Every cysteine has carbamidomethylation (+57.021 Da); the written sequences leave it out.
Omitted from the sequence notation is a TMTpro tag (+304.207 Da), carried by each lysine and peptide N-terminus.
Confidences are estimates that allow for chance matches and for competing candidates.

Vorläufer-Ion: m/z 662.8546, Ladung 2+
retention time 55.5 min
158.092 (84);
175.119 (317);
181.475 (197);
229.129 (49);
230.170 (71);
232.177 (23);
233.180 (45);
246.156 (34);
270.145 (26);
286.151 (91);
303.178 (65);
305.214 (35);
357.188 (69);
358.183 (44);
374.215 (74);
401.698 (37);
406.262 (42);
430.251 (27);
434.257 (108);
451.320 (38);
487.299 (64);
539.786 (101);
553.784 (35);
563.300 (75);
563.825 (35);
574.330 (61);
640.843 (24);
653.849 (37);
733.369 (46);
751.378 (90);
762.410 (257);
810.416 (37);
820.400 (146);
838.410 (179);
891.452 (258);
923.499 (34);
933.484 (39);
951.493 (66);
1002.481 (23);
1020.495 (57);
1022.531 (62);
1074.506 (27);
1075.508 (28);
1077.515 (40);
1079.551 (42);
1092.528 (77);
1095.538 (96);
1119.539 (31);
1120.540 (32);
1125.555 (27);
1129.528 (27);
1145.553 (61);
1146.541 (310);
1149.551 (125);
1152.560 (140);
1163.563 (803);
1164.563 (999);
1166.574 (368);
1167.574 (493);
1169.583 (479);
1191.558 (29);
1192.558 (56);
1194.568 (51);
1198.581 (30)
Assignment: EETSSLAGAR
Confidence in the match: 0.99
PTMs: only the fixed ones
Calculated monoisotopic mass: 1323.6955 Da
Mass error: -0.6 ppm
Explained intensity: 32%
Backbone bonds with an ion: 8 of 9
Protein: Bromo adjacent homology domain-containing 1 protein (Bahd1, Q497V6)
Species: Mus musculus
Precursor neutral mass: 1323.695 Da
Residues whose order the peaks leave open: T3-S4
Ions assigned: y1-NH3 at 158.092 | y1 at 175.119 | y2-NH3 at 229.129 | y2 at 246.156 | y3-NH3 at 286.151 | y3 at 303.178 | cleaved tag at 305.214 | y4-NH3 at 357.188 | y4 at 374.215 | a1 at 406.262 | b1 at 434.257 | y5 at 487.299 | b2 at 563.300 | y6 at 574.330 | prec-H2O(2+) at 653.849 | b4-H2O at 733.369 | b4 at 751.378 | y8 at 762.410 | a5 at 810.416 | b5-H2O at 820.400 | b5 at 838.410 | y9 at 891.452 | a6 at 923.499 | b6-H2O at 933.484 | b6 at 951.493 | b7 at 1022.531 | b8 at 1079.551

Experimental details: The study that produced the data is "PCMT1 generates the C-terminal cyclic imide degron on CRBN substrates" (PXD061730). Organisms in this study: Homo sapiens and Mus musculus. Sample conditions: run type: fraction series; material: hippocampus; tmt channels: wild type and Crbn knockout mice (4 each); fraction: 7. Digestion of the proteins employed trypsin. MS2 spectra: HCD, acquired on Orbitrap Eclipse.